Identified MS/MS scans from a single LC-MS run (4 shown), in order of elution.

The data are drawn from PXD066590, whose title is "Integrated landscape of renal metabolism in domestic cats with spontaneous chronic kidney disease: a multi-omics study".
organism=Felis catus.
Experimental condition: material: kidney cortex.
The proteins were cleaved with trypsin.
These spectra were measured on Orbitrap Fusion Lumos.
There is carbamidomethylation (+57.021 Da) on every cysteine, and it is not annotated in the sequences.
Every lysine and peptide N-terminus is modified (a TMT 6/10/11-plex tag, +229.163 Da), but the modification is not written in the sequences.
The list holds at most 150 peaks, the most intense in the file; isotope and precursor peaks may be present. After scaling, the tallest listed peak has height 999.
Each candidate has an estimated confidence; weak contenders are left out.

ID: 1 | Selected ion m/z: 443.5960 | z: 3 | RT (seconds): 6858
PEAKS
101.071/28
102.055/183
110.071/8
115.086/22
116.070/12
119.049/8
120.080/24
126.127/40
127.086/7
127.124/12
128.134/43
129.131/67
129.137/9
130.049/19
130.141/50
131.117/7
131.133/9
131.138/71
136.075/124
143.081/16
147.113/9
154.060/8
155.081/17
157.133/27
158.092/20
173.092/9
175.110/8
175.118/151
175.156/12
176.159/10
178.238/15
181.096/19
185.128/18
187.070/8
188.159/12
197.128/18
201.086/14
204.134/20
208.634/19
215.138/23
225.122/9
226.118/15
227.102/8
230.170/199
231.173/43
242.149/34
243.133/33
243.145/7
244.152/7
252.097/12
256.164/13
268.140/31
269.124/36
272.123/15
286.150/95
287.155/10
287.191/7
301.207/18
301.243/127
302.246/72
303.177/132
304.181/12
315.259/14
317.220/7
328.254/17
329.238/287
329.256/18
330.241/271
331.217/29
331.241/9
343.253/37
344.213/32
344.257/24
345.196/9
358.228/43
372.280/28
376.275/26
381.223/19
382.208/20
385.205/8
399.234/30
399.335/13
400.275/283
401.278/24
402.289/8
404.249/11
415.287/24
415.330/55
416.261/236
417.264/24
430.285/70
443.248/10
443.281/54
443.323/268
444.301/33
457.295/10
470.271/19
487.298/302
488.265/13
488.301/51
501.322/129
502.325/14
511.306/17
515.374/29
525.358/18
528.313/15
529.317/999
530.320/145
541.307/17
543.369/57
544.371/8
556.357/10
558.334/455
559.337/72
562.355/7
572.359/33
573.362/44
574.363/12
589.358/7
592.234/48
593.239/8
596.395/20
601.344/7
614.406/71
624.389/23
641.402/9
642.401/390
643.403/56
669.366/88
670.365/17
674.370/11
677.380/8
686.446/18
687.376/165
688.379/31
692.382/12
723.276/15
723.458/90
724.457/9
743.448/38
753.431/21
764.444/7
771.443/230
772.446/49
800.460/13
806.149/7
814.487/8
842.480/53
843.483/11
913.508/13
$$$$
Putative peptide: VAELEAALQR (99%)
Ions assigned:
* 175.12 = y1
* 303.18 = y2
* 416.26 = y3
* 208.63 = y3 2+
* 487.30 = y4
* 244.15 = y4 2+
* 558.33 = y5
* 687.38 = y6
* 800.46 = y7
* 329.24 = b1
* 400.28 = b2
* 529.32 = b3
* 642.40 = b4
* 771.44 = b5
* 842.48 = b6
* 913.51 = b7
* 158.09 = y1-NH3
* 286.15 = y2-NH3
* 399.23 = y3-NH3
* 470.27 = y4-NH3
* 541.31 = y5-NH3
* 669.37 = y6-H2O
* 511.31 = b3-H2O
* 624.39 = b4-H2O
* 753.43 = b5-H2O
* 301.24 = a1
* 372.28 = a2
* 501.32 = a3
* 614.41 = a4
* 743.45 = a5
* 814.49 = a6
* 115.09 = int(AA-CO)
* 143.08 = int(AA)
* 157.13 = int(AL-CO)
* 173.09 = int(AE-CO)
* 185.13 = int(AL)
* 201.09 = int(AE)
* 215.14 = int(EL-CO)
* 225.12 = int(EL-H2O)
* 242.15 = int(LQ)
* 243.13 = int(EL)
* 256.16 = int(AAL)
* 272.12 = int(EAA)
* 385.21 = int(LEAA)
* 101.07 = imm Q
* 102.06 = imm E
* 230.17 = tag ion
* 126.13 = tag reporter
* 127.12 = tag reporter
* 128.13 = tag reporter
* 129.13 = tag reporter
* 129.14 = tag reporter
* 130.14 = tag reporter
* 131.13 = tag reporter
* 131.14 = tag reporter
* 231.17 = tag ion M+1
* 287.16 = y2-NH3 M+1
* 304.18 = y2 M+1
* 401.28 = b2 M+1
* 417.26 = y3 M+1
* 488.30 = y4 M+1
* 502.33 = a3 M+1
* 530.32 = b3 M+1
* 559.34 = y5 M+1
* 643.40 = b4 M+1
* 670.37 = y6-H2O M+1
* 688.38 = y6 M+1
* 772.45 = b5 M+1
* 843.48 = b6 M+1

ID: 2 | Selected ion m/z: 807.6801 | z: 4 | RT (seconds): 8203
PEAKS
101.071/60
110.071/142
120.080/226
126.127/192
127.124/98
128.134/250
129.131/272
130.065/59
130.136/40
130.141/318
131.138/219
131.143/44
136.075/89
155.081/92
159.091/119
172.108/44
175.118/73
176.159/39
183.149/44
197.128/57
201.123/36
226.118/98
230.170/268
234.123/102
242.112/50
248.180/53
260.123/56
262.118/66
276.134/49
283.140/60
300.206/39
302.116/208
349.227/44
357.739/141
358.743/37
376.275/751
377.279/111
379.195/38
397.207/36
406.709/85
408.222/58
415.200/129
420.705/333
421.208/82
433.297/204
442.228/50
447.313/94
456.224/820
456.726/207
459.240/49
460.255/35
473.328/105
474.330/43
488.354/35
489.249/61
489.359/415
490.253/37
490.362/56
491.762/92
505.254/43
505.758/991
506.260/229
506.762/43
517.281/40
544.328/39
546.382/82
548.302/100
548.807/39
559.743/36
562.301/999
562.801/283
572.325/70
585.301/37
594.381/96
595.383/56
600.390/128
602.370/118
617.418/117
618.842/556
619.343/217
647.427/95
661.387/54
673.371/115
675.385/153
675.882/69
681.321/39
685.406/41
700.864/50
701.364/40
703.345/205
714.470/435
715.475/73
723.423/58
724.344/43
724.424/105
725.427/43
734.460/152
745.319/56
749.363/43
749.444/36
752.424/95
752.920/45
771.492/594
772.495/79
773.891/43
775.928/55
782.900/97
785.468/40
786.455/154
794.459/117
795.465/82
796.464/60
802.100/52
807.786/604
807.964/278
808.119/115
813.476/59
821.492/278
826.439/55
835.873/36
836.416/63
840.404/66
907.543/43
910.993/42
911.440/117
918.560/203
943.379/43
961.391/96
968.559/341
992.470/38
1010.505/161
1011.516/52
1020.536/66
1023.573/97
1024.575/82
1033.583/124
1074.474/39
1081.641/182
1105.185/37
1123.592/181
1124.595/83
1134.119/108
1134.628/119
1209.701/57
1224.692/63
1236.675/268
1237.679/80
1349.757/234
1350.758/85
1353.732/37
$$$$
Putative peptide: TGEGEHAVLLLPGM(ox)LGSGETDFGPQIK (99%)
Ions assigned:
* 376.28 = y1
* 489.36 = y2
* 617.42 = y3
* 714.47 = y4
* 357.74 = y4 2+
* 771.49 = y5
* 918.56 = y6
* 1033.58 = y7
* 517.28 = b3
* 703.35 = b5
* 840.40 = b6
* 420.71 = b6 2+
* 911.44 = b7
* 456.22 = b7 2+
* 1010.51 = b8
* 505.76 = b8 2+
* 1123.59 = b9
* 562.30 = b9 2+
* 1236.68 = b10
* 618.84 = b10 2+
* 1349.76 = b11
* 675.39 = b11 2+
* 752.42 = b13 2+
* 910.99 = b16 2+
* 600.39 = y3-NH3
* 349.23 = y4-NH3 2+
* 155.08 = int(PG)
* 226.12 = int(PQ)
* 283.14 = int(GPQ)
* 302.12 = int(PGM(ox))
* 415.20 = int(LPGM(ox))
* 101.07 = imm Q
* 110.07 = imm H
* 120.08 = imm F
* 230.17 = tag ion
* 126.13 = tag reporter
* 127.12 = tag reporter
* 128.13 = tag reporter
* 129.13 = tag reporter
* 130.14 = tag reporter
* 130.14 = tag reporter
* 131.14 = tag reporter
* 131.14 = tag reporter
* 377.28 = y1 M+1
* 421.21 = b6 2+ M+1
* 456.73 = b7 2+ M+1
* 490.36 = y2 M+1
* 506.26 = b8 2+ M+1
* 506.76 = b8 2+ M+2
* 562.80 = b9 2+ M+1
* 619.34 = b10 2+ M+1
* 675.88 = b11 2+ M+1
* 715.48 = y4 M+1
* 752.92 = b13 2+ M+1
* 772.50 = y5 M+1
* 1011.52 = b8 M+1
* 1124.60 = b9 M+1
* 1237.68 = b10 M+1
* 1350.76 = b11 M+1

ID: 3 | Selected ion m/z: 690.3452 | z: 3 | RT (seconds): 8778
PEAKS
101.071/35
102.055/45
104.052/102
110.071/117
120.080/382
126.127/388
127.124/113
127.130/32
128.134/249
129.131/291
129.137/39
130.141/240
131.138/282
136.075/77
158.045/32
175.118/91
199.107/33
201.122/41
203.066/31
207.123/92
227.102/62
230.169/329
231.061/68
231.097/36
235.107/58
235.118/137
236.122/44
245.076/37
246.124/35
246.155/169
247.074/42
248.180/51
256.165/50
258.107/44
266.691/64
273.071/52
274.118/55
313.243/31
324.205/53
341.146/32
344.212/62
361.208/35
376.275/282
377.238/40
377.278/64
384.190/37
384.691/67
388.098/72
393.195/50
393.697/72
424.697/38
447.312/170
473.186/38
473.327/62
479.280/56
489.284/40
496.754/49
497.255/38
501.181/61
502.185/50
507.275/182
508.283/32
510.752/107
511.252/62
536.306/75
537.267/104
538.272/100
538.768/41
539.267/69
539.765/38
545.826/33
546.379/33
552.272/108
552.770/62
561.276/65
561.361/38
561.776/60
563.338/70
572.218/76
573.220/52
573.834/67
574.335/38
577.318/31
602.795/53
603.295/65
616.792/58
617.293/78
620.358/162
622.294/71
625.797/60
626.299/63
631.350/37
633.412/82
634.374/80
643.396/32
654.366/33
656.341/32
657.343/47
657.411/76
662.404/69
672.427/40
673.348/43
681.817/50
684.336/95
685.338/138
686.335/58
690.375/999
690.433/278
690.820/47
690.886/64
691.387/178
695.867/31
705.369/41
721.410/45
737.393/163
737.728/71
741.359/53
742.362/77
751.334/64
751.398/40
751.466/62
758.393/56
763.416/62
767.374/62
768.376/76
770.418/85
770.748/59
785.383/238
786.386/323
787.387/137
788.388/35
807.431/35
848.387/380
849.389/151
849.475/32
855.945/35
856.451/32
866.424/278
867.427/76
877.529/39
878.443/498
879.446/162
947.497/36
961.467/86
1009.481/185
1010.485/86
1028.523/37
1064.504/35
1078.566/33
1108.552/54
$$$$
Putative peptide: VSFAEDMVLPENFDAR (99%)
Ions assigned:
* 175.12 = y1
* 246.16 = y2
* 622.29 = y5
* 751.33 = y6
* 848.39 = y7
* 424.70 = y7 2+
* 961.47 = y8
* 563.34 = b3
* 634.37 = b4
* 763.42 = b5
* 878.44 = b6
* 1009.48 = b7
* 1108.55 = b8
* 684.34 = parent-H2O 3+
* 341.15 = int(PEN)
* 102.06 = imm E
* 104.05 = imm M
* 120.08 = imm F
* 230.17 = tag ion
* 126.13 = tag reporter
* 127.12 = tag reporter
* 127.13 = tag reporter
* 128.13 = tag reporter
* 129.13 = tag reporter
* 129.14 = tag reporter
* 130.14 = tag reporter
* 131.14 = tag reporter
* 849.39 = y7 M+1
* 879.45 = b6 M+1
* 1010.49 = b7 M+1

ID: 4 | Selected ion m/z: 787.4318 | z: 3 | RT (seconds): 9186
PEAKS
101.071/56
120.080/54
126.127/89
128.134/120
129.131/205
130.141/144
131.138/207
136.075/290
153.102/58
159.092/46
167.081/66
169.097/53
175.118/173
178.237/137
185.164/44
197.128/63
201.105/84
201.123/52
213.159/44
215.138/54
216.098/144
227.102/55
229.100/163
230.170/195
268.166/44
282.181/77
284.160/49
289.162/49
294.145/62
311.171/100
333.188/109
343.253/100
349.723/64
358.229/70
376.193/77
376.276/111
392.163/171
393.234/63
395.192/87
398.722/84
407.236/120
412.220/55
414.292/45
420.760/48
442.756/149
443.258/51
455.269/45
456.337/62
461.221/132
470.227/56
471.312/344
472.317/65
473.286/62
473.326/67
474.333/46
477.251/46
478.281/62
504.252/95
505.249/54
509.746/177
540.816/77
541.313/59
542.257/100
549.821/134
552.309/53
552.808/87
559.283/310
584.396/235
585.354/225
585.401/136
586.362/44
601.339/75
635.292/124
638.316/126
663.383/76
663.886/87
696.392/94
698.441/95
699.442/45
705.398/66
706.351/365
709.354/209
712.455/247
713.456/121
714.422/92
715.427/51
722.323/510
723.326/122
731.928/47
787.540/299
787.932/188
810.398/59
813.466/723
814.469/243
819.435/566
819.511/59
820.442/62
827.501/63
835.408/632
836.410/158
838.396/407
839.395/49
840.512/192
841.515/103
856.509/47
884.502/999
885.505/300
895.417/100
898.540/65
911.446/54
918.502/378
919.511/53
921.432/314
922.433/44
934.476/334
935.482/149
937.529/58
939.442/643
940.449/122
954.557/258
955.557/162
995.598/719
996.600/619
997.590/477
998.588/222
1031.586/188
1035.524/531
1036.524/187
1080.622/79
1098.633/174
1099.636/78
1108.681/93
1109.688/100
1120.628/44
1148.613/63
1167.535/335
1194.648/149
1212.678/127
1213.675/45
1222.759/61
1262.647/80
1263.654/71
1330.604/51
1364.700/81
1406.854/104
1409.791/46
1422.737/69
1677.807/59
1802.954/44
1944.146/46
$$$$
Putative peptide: LQNLDALTNLTVLSMQSNR (99%)
Ions assigned:
* 175.12 = y1
* 289.16 = y2
* 376.19 = y3
* 504.25 = y4
* 635.29 = y5
* 722.32 = y6
* 835.41 = y7
* 934.48 = y8
* 1035.52 = y9
* 1148.61 = y10
* 1262.65 = y11
* 343.25 = b1
* 471.31 = b2
* 585.35 = b3
* 698.44 = b4
* 813.47 = b5
* 884.50 = b6
* 997.59 = b7
* 1098.63 = b8
* 1212.68 = b9
* 1080.62 = b8-H2O
* 1409.79 = b11-NH3
* 856.51 = a6
* 101.07 = imm Q
* 230.17 = tag ion
* 126.13 = tag reporter
* 128.13 = tag reporter
* 129.13 = tag reporter
* 130.14 = tag reporter
* 131.14 = tag reporter
* 472.32 = b2 M+1
* 586.36 = b3 M+1
* 699.44 = b4 M+1
* 723.33 = y6 M+1
* 814.47 = b5 M+1
* 836.41 = y7 M+1
* 885.51 = b6 M+1
* 935.48 = y8 M+1
* 998.59 = b7 M+1
* 1036.52 = y9 M+1
* 1099.64 = b8 M+1
* 1213.68 = b9 M+1
* 1263.65 = y11 M+1